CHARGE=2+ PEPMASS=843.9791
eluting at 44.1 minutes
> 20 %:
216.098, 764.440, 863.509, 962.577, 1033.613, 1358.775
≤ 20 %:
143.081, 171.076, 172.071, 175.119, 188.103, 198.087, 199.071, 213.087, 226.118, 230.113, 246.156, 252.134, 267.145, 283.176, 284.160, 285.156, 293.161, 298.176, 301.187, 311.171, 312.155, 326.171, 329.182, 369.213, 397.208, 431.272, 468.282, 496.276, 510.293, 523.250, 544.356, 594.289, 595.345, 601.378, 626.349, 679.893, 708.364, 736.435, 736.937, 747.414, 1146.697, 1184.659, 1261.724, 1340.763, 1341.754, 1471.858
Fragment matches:
- y1 +R, 175.119
- y2 +A, 246.156
- y3 +K[+57.0215], 431.272
- y4 +L, 544.356
- y5 +G, 601.378
- y6 +Y, 764.440
- y7 +V, 863.509
- y8 +V, 962.577
- y9 +A, 1033.613
- y10 +L, 1146.697
- y11 +D, 1261.724
- y12 +P, 1358.775
- y12^2, 679.893
- y13 +L, 1471.858
- y13^2, 736.435
- b2 +NT, 216.098
- b3 +L, 329.182
- y6-NH3, 747.414
- y12-H2O, 1340.763
- y12-NH3, 1341.754
- b2-H2O, 198.087
- b2-NH3, 199.071
- b3-H2O, 311.171
- b3-NH3, 312.155
- b5-H2O, 523.250
- a2, 188.103
- a3, 301.187
- internal PD, 213.087
- internal LPD, 326.171
- internal PDLA, 397.208
- internal PDLAV, 496.276
- internal PDLAVV, 595.345
- y13^2 iso1, 736.937
Sequence: NTLPDLAVVYGLK[+57.0215]AR
How sure: 90%
Modifications: carbamidomethylation on K13
Chemical formula: C76H127N21O22
Monoisotopic mass: 1685.9465 Da
Neutral mass: 1685.944 Da

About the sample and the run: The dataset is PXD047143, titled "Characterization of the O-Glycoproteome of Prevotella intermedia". The analysed material came from Prevotella intermedia ATCC 25611 = DSM 20706. Conditions of this sample: strain: ATCC 25611. Proteolysis was carried out with trypsin. The experiment used Orbitrap Fusion Lumos as its mass spectrometer.